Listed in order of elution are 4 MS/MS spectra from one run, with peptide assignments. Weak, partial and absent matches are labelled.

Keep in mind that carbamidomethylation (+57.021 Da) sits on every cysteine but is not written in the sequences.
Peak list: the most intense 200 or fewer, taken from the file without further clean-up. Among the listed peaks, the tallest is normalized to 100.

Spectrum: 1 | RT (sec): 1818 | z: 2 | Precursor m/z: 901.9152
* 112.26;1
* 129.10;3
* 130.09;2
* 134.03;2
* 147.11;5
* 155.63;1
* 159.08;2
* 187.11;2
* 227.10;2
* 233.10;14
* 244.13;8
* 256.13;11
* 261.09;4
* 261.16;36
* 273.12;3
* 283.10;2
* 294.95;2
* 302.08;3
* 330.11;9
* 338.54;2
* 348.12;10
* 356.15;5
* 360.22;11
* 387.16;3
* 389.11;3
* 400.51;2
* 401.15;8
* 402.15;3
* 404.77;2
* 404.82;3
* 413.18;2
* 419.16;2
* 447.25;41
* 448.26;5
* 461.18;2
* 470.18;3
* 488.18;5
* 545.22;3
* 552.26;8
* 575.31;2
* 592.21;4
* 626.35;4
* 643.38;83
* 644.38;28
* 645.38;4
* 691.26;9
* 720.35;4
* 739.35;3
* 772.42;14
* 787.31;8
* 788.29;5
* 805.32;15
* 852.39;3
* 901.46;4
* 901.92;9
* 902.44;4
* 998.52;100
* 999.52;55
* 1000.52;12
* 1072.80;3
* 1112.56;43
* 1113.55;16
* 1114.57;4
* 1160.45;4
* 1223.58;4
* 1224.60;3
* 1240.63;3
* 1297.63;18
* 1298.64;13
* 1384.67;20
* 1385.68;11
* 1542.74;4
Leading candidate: VCSASGQNPEEPVSVNK selected as M+1 [0.60] or VCSASGQN[Deamidated]PEEPVSVNK [0.15] or VCSASGQ[Deamidated]NPEEPVSVNK [0.15]
Source protein: Serine/threonine-protein kinase PDIK1L (PDIK1L, Q8N165)
Position in protein: 196-212
Measured neutral mass: 1801.816 Da (M+1 peak)
Identified fragments for the first candidate:
ion	m/z
y1-H2O	129.10
y1-NH3	130.09
y1	147.11
int. SA	159.08
int. VS	187.11
int. PE	227.10
y2-NH3	244.13
y2	261.16
int. SGQ	273.12
int. PEE	356.15
y3	360.22
int. SGQN	387.16
y4	447.25
y4 13C	448.26
y6-NH3	626.35
y6	643.38
y6 13C	644.38
y6 13C2	645.38
y7	772.42
b8-NH3	787.31
y9	998.52
y9 13C	999.52
y9 13C2	1000.52
y10	1112.56
y11-NH3	1223.58
y11	1240.63
y12	1297.63
y12 13C	1298.64
y13	1384.67
y13 13C	1385.68
y15	1542.74

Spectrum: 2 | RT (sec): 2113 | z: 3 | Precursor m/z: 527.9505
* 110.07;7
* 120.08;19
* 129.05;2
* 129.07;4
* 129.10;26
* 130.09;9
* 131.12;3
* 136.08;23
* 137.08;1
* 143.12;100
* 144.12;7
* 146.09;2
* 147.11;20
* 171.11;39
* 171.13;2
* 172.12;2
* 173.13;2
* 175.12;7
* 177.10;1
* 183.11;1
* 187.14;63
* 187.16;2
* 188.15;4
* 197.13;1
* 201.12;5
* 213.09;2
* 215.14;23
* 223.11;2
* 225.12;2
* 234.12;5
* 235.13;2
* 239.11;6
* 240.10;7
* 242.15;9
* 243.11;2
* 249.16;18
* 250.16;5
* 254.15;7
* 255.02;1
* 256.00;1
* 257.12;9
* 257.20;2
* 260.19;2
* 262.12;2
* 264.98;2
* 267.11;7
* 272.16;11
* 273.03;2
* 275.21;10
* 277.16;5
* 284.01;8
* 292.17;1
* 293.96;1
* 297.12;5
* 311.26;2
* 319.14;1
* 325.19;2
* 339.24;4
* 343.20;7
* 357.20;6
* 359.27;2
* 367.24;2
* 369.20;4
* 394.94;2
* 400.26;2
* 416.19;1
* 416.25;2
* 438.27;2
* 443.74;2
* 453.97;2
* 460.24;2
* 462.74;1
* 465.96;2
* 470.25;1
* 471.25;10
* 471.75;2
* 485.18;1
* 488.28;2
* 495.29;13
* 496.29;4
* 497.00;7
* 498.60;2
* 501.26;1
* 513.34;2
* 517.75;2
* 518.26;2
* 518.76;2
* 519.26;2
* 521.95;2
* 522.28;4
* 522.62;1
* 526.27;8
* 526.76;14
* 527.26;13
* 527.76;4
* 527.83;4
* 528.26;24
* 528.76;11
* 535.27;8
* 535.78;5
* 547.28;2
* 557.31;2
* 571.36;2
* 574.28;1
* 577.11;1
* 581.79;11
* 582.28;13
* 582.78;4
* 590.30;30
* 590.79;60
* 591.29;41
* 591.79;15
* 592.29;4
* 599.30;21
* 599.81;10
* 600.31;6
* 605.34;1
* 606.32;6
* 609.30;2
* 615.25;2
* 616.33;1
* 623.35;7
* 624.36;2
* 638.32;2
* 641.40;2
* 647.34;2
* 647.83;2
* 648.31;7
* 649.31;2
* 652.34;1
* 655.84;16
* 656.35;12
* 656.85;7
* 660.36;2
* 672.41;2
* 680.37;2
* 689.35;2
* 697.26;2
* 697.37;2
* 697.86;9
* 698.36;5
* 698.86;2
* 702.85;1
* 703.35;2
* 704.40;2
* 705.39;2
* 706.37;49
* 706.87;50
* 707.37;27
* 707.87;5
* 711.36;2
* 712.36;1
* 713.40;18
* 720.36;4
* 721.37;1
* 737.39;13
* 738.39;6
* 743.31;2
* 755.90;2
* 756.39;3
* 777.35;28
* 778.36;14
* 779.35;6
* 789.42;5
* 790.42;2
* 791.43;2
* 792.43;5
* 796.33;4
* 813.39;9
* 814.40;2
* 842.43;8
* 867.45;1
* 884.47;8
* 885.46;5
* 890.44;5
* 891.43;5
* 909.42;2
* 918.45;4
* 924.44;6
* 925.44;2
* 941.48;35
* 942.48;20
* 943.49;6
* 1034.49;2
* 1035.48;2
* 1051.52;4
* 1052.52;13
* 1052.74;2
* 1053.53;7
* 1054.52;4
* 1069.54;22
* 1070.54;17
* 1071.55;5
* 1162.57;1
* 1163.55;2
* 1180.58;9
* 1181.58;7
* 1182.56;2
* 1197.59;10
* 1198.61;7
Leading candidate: AVTLQQGFNQGYKK [0.99]
Molecular formula: C71H112N20O21
Calculated monoisotopic mass: 1580.8311 Da
Source protein: Protein YAE1 homolog (YAE1, Q9NRH1)
Position in protein: 55-68
Measured neutral mass: 1580.830 Da
Identified fragments:
ion	m/z
immonium F	120.08
y1-H2O	129.10
y1-NH3	130.09
immonium Y	136.08
immonium Y 13C	137.08
a2	143.12
a2 13C	144.12
y1	147.11
b2	171.11
b2 13C	172.12
int. VT-CO	173.13
int. VT-H2O	183.11
int. TL-CO	187.14
int. TL-CO 13C	188.15
int. TL-H2O	197.13
int. VT	201.12
int. TL	215.14
int. FN-CO	234.12
int. FN-CO 13C	235.13
int. LQ	242.15
int. NQ	243.11
b3-H2O	254.15
int. QQ	257.12
y2-H2O	257.20
int. FN	262.12
b3	272.16
y2	275.21
int. YK	292.17
int. GFN	319.14
int. TLQ-H2O	325.19
int. TLQ	343.20
b4-H2O	367.24
y6^2	369.20
y3	438.27
y8-NH3^2	462.74
y8^2	471.25
y8^2 13C	471.75
y4	495.29
y4 13C	496.29
p-H2O^3	521.95
p-NH3^3	522.28
p-NH3^3 13C	522.62
y9^2	535.27
y9^2 13C	535.78
y10-NH3^2	590.79
y10-NH3^2 13C	591.29
y10-NH3^2 13C2	591.79
y10-NH3^2 13C3	592.29
y10^2	599.30
y10^2 13C	599.81
y10^2 13C2	600.31
y5-NH3	606.32
y5	623.35
y11^2	655.84
y11^2 13C	656.35
y11^2 13C2	656.85
b7-H2O	680.37
y12-H2O^2	697.37
y12-NH3^2	697.86
y12-NH3^2 13C	698.36
y12-NH3^2 13C2	698.86
y12^2	706.37
y12^2 13C	706.87
y12^2 13C2	707.37
y12^2 13C3	707.87
y6-NH3	720.36
y6-NH3 13C	721.37
y6	737.39
y6 13C	738.39
y13^2	755.90
y7	884.47
y7 13C	885.46
y8	941.48
y8 13C	942.48
y8 13C2	943.49
y9-NH3	1052.52
y9-NH3 13C	1053.53
y9	1069.54
y9 13C	1070.54
y9 13C2	1071.55
y10-NH3	1180.58
y10-NH3 13C	1181.58
y10	1197.59
y10 13C	1198.61

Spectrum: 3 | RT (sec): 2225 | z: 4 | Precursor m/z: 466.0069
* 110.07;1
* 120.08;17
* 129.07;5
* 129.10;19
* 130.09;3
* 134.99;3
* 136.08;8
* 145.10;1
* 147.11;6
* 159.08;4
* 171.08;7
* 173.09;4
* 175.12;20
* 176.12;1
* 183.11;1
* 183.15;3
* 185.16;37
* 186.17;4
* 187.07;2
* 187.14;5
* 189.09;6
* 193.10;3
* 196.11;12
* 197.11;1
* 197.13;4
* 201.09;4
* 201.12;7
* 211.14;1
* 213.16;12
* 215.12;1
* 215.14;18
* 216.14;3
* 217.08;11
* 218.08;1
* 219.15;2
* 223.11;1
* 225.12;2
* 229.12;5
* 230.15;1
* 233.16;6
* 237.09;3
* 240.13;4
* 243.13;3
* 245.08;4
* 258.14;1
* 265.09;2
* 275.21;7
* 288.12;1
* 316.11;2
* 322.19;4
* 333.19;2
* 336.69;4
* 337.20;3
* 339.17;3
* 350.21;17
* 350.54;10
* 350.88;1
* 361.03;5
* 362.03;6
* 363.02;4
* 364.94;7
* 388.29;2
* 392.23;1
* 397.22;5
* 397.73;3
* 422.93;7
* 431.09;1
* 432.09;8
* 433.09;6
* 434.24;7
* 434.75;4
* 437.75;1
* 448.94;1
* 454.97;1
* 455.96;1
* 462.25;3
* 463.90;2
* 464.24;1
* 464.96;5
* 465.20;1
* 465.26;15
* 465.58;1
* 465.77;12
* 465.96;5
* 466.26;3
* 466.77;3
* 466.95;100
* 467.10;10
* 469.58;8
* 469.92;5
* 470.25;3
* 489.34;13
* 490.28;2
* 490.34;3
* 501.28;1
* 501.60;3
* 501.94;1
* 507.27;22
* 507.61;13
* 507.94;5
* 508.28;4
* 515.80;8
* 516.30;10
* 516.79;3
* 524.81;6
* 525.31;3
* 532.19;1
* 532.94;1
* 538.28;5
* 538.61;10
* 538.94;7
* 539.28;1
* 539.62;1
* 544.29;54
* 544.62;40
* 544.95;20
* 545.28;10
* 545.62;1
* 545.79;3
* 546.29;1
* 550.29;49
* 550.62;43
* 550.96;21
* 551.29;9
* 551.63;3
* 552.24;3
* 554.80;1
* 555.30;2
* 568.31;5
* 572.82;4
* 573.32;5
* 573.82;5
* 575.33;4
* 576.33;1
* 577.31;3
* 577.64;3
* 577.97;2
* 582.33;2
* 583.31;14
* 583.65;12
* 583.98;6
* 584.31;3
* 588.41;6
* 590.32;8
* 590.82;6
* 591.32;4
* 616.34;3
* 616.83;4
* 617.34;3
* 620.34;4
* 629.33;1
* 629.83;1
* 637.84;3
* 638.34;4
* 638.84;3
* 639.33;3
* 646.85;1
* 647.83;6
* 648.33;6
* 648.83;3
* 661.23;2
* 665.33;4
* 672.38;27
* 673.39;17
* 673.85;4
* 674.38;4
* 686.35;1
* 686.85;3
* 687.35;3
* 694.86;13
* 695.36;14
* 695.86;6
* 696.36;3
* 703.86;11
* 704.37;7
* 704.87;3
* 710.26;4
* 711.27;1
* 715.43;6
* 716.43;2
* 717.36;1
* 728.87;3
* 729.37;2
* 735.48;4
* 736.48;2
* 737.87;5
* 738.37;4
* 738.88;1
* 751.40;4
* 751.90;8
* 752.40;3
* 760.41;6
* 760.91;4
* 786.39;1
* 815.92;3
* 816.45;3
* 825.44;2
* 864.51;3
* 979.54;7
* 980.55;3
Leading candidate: LVELNEDVRPHIRDR [0.99]
Molecular formula: C79H133N27O25
Calculated monoisotopic mass: 1859.9966 Da
Source protein: CTD small phosphatase-like protein 2 (CTDSPL2, Q05D32)
Position in protein: 442-456
Measured neutral mass: 1859.998 Da
Identified fragments:
ion	m/z
immonium H	110.07
y1	175.12
y1 13C	176.12
a2	185.16
a2 13C	186.17
b2	213.16
y8^3	350.21
y8^3 13C	350.54
y8^3 13C2	350.88
y6^2	397.22
y6^2 13C	397.73
y11^3	469.58
y11^3 13C	469.92
y11^3 13C2	470.25
y12^3	507.27
y12^3 13C	507.61
y12^3 13C2	507.94
y12^3 13C3	508.28
y8-H2O^2	515.80
y8-NH3^2	516.30
y8^2	524.81
y8^2 13C	525.31
y13^3	550.29
y13^3 13C	550.62
y13^3 13C2	550.96
y13^3 13C3	551.29
y9-H2O^2	573.32
y9^2	582.33
b10^2	583.31
y10-H2O^2	637.84
y10-H2O^2 13C	638.34
y10-H2O^2 13C2	638.84
y10^2	646.85
y11-H2O^2	694.86
y11-NH3^2	695.36
y11-NH3^2 13C	695.86
y11-NH3^2 13C2	696.36
y11^2	703.86
y11^2 13C	704.37
y11^2 13C2	704.87
y12-H2O^2	751.40
y12-NH3^2	751.90
y12-NH3^2 13C	752.40
y12^2	760.41
y12^2 13C	760.91
y13-H2O^2	815.92

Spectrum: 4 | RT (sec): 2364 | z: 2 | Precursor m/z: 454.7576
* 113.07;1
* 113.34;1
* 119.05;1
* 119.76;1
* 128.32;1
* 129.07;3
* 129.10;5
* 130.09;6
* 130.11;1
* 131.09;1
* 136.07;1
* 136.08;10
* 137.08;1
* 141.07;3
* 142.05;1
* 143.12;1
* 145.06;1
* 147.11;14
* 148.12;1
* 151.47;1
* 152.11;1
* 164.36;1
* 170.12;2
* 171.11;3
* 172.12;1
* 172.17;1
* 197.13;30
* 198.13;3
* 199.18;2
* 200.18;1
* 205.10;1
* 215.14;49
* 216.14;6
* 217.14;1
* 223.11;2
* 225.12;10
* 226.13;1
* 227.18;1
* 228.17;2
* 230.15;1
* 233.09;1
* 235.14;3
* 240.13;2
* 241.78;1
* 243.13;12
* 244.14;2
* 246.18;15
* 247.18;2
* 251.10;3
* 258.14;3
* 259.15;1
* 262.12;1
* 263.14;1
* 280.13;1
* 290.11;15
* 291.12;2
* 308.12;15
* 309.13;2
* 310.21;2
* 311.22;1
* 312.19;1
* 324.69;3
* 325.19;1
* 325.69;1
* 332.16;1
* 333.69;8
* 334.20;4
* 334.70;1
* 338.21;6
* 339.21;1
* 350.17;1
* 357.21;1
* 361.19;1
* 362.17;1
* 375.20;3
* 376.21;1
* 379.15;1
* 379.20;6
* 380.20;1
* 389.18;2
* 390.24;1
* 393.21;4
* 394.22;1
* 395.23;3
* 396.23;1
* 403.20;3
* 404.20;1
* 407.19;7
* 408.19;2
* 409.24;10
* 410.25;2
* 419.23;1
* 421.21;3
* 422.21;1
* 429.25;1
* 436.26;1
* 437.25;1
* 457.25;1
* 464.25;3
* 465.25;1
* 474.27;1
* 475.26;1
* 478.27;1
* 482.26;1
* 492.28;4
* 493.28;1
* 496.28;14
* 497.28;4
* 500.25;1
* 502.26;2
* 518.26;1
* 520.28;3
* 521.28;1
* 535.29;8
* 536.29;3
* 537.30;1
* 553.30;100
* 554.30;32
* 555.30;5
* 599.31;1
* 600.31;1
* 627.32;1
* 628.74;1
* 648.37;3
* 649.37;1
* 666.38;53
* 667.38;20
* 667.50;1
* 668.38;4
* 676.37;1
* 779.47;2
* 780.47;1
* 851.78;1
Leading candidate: ELLGSYVK [0.99]
Molecular formula: C42H69N9O13
Calculated monoisotopic mass: 907.5015 Da
Source protein: Serine/threonine-protein kinase PDIK1L (PDIK1L, Q8N165)
Position in protein: 264-271
Measured neutral mass: 907.501 Da
Identified fragments:
ion	m/z
y1-H2O	129.10
y1-NH3	130.09
y1-H2O 13C	130.11
y1-NH3 13C	131.09
immonium Y	136.08
immonium Y 13C	137.08
int. LG-CO	143.12
int. GS	145.06
y1	147.11
y1 13C	148.12
int. LG	171.11
int. LG 13C	172.12
int. LL-CO	199.18
int. LL-CO 13C	200.18
a2	215.14
a2 13C	216.14
a2 13C2	217.14
int. SY-CO	223.11
b2-H2O	225.12
b2-H2O 13C	226.13
int. LL	227.18
y2-H2O	228.17
int. SY-H2O	233.09
int. YV-CO	235.14
int. LGS-H2O	240.13
b2	243.13
b2 13C	244.14
y2	246.18
y2 13C	247.18
int. SY	251.10
int. LGS	258.14
int. LGS 13C	259.15
int. YV	263.14
int. GSY-H2O	290.11
int. GSY-H2O 13C	291.12
int. GSY	308.12
int. GSY 13C	309.13
y6-H2O^2	324.69
y6-H2O^2 13C	325.19
y6-H2O^2 13C2	325.69
int. SYV-H2O	332.16
y6^2	333.69
y6^2 13C	334.20
y6^2 13C2	334.70
b3-H2O	338.21
b3-H2O 13C	339.21
int. SYV	350.17
y7^2	390.24
b4-H2O	395.23
b4-H2O 13C	396.23
int. GSYV	407.19
int. GSYV 13C	408.19
y3	409.24
y3 13C	410.25
int. LGSY	421.21
int. LGSY 13C	422.21
y4-H2O	478.27
b5-H2O	482.26
y4	496.28
y4 13C	497.28
y5-H2O	535.29
y5-H2O 13C	536.29
y5-H2O 13C2	537.30
y5	553.30
y5 13C	554.30
y5 13C2	555.30
y6-H2O	648.37
y6-H2O 13C	649.37
y6	666.38
y6 13C	667.38
y6 13C2	668.38
y7	779.47
y7 13C	780.47

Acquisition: The sample was prepared from Homo sapiens. Proteins were proteolysed with trypsin. Fragmentation technique: HCD.